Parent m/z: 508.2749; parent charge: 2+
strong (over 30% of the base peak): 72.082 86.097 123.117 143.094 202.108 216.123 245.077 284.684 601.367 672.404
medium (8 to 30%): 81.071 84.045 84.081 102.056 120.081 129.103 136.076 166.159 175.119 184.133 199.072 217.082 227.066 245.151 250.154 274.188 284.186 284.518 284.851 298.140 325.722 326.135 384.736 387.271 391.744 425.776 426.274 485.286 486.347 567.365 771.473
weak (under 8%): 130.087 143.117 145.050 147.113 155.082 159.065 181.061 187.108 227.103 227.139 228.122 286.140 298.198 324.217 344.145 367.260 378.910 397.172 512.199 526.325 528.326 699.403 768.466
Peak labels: 175.119: y1 +R | 274.188: y2 +V | 387.271: y3 +L | 601.367: y5 +DV | 672.404: y6 +A | 771.473: y7 +V | 245.077: b2 +ED | 344.145: b3 +V | 227.066: b2-H2O | 326.135: b3-H2O | 397.172: b4-H2O | 512.199: b5-H2O | 102.056: a1 | 217.082: a2 | 286.140: int(DVA) | 72.082: Imm-V | 84.045: Imm-E-H2O | 86.097: Imm-L/I
Peptide call: EDVADVLVR
Estimated probability: 0.99
Not ruled out: none
Precursor mass error: +0.7 ppm | Intensity explained: 32% | Cleavages seen: 6 of 8 | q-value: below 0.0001 | From protein: NAD(P)-binding domain-containing protein (Esi_0120_0054, D7FIH3) | Residues: 835-843 | Taxon: Ectocarpus siliculosus

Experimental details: Organism: Ectocarpus siliculosus. Recorded for this sample: strain: Ec32; material: histones from isolated nuclei; extract: acid-extracted histones, SDS-PAGE gel band, protease digest. Digested with trypsin. How were the spectra acquired? On Q Exactive HF-X, using HCD.